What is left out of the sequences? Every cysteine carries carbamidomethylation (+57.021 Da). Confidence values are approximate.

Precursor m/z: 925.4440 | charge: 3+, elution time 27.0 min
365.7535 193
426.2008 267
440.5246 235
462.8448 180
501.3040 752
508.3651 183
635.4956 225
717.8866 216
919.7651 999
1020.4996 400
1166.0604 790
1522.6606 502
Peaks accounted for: y4 at 501.3040; y17(2+) at 1020.4996; y20(2+) +GAY at 1166.0604; b4-H2O at 426.2008; precursor-NH3(3+) at 919.7651
First choice: QSLDGAYVVNNHETQNM[Oxidation]NELPEKK (0.60)

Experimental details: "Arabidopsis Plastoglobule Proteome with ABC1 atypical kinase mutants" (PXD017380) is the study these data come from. Species: Arabidopsis thaliana. Conditions of this sample: strain: Col-0; time: 2.5 weeks growth; medium: soil, 16 hour photoperiod. The peptides result from digestion with trypsin. Source instrument: Q Exactive.